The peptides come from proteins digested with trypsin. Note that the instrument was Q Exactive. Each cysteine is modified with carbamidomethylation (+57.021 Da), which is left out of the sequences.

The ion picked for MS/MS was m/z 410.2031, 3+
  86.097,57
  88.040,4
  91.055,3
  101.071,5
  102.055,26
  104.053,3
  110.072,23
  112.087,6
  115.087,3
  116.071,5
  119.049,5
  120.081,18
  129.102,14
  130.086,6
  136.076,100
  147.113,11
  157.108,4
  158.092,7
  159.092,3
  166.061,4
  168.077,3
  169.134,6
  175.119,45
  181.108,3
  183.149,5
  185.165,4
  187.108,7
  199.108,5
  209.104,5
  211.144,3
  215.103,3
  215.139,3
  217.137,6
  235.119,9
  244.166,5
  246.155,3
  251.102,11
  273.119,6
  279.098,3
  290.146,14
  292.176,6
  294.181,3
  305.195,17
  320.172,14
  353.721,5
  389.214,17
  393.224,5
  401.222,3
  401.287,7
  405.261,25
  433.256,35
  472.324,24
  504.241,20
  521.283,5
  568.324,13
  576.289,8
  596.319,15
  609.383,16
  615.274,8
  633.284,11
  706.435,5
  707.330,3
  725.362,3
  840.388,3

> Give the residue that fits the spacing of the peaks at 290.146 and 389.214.
A gap of 99.068 fits valine (V), residue mass 99.068.

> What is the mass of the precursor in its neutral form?
The expression (m/z − 1.00728) × 3 evaluates to 1227.587 Da.

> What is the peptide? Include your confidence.
RYIYEDVDR
P(correct): 0.99

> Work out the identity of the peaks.
imm Y = 136.076 | imm L/I = 86.097 | y1 = 175.119 | b3 = 433.256 | imm E = 102.055 | a3 = 405.261 | y4 = 504.241 | y3 = 389.214 | b4 = 596.319 | b2 = 320.172 | y2 = 290.146 | a4 = 568.324 | y5 = 633.284 | y5-H2O = 615.274 | y1-NH3 = 158.092 | int DV-CO = 187.108 | a2 = 292.176 | y2-NH3 = 273.119 | imm R-NH3 = 112.087 | y1-H2O = 157.108 | imm D = 88.040 | b5 = 725.362 | int DV = 215.103 | b6 = 840.388

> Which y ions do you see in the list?
y1, y2, y3, y4 and y5.

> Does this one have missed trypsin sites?
The number of missed sites is 1: after R1.